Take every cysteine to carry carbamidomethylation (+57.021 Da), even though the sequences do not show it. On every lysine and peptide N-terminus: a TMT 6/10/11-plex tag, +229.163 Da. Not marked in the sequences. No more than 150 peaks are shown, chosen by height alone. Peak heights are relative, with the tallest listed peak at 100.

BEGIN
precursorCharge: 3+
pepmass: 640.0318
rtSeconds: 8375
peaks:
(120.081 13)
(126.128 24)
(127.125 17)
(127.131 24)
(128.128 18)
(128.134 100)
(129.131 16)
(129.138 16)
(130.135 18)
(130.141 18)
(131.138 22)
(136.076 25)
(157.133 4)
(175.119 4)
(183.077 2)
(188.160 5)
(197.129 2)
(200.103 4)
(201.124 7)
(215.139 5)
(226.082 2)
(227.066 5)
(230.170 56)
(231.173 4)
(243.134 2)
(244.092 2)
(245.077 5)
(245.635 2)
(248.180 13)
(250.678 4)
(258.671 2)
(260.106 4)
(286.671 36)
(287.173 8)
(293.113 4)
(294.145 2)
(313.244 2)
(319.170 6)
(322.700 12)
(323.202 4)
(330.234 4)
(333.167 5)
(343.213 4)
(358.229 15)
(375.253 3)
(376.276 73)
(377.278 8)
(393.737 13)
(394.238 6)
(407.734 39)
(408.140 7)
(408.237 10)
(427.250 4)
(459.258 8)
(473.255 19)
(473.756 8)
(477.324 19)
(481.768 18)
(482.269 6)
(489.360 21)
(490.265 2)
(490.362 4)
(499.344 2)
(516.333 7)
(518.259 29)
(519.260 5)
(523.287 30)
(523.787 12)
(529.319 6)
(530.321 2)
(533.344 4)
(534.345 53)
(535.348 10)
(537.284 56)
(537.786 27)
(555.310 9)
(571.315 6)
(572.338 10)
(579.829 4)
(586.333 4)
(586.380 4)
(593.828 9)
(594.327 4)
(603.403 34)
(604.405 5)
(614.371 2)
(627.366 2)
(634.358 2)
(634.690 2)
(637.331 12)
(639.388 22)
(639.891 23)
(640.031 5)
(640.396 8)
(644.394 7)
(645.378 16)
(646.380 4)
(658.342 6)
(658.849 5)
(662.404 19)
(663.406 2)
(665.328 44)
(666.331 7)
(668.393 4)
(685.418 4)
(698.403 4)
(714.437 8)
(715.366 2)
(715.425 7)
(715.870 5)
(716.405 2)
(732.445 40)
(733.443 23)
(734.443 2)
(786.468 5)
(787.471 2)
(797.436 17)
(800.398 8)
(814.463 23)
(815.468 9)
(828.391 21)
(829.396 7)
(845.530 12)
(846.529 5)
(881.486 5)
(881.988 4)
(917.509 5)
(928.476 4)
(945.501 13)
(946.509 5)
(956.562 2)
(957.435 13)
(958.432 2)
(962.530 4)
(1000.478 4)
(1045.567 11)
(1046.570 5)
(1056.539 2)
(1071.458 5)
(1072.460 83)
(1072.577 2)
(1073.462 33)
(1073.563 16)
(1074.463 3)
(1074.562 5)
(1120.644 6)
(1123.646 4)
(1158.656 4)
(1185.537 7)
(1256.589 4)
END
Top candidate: RADLEMQIENLK (prob. 0.99)
Molecular formula: C77[13C]8H146N20[15N]2O25S; Monoisotopic mass: 1917.0759 Da; Precursor mass error: -1.2 ppm; Matched intensity: 54%; Bond coverage: 9 of 11; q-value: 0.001; Protein: Keratin, type I cytoskeletal 17 (KRT17, Q04695); Observed mass: 1917.074 Da; Specificity: one end was not made by the enzyme
Interpreted peaks:
  126.128 reporter
  127.125 reporter
  127.131 reporter
  128.128 reporter
  128.134 reporter
  129.131 reporter
  129.138 reporter
  130.135 reporter
  130.141 reporter
  131.138 reporter
  230.170 cleaved tag
  231.173 cleaved tag M+1
  286.671 b3++
  287.173 b3++ M+1
  343.213 b4++
  376.276 y1
  377.278 y1 M+1
  407.734 b5++
  408.237 b5++ M+1
  473.255 b6++
  473.756 b6++ M+1
  489.360 y2
  490.362 y2 M+1
  537.284 b7++
  537.786 b7++ M+1
  555.310 b3-NH3
  572.338 b3
  586.380 y3-NH3
  593.828 b8++
  594.327 b8++ M+1
  603.403 y3
  604.405 y3 M+1
  634.358 precursor-NH3+++
  634.690 precursor-NH3+++ M+1
  640.031 precursor+++
  658.342 b9++
  658.849 b9++ M+1
  668.393 b4-NH3
  685.418 b4
  714.437 y4-H2O
  715.366 b10++
  715.425 y4-NH3
  732.445 y4
  733.443 y4 M+1
  734.443 y4 M+2
  786.468 a5
  787.471 a5 M+1
  797.436 b5-NH3
  814.463 b5
  815.468 b5 M+1
  845.530 y5
  846.529 y5 M+1
  917.509 a6
  928.476 b6-NH3
  945.501 b6
  946.509 b6 M+1
  956.562 y6-NH3
  1045.567 a7
  1046.570 a7 M+1
  1056.539 b7-NH3
  1073.563 b7
  1074.562 b7 M+1

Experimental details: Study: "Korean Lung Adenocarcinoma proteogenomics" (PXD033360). The sample was obtained from Homo sapiens. Experimental condition: material: lung tissue; clinical group: never-smoker lung adenocarcinoma without EGFR or ALK alteration; extract: tryptic peptides, high-pH reversed-phase fraction, global proteome; fraction: 10. The protease used was trypsin. The peptide ions were fragmented by HCD; the mass spectrometer was Q Exactive.